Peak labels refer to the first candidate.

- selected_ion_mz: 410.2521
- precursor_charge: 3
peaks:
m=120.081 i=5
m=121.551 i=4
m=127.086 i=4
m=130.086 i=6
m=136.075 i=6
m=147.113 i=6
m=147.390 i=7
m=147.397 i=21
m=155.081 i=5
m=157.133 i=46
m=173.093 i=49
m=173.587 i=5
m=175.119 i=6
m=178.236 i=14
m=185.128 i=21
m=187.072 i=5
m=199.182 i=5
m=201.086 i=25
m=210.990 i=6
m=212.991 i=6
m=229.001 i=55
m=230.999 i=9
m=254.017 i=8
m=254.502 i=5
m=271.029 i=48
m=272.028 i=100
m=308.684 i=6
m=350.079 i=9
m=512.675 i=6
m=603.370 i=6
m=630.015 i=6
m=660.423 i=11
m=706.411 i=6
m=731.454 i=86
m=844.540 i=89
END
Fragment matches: y1 (147.113), y5 (660.423), y6 (731.454), y7 (844.540), b2 (201.086), y1-NH3 (130.086), a2 (173.093), immonium F (120.081)
Leading candidate: AEAIIALRPFK
Reliability: confident
Modifications: none
Formula: C58H97N15O14
Monoisotopic mass: 1227.7339 Da
Intensity explained: 39%
Bond coverage: 5 of 10
Source protein: SWI/SNF-related matrix-associated actin-dependent regulator of chromatin subfamily A containing DEAD/H box 1 homolog (LOC113501741, A0A7E5WDG9)

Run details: The study covers Spodoptera frugiperda and Trichoplusia ni. Sample conditions: strain: High Five; material: cells; extract: tryptic peptides, high pH reversed-phase prefractionated; method: MaxQuant Andromeda peak list, HCD FTMS. Proteolysis: trypsin. Multiply charged fragments may be listed at their singly charged m/z, since the data were charge-deconvoluted.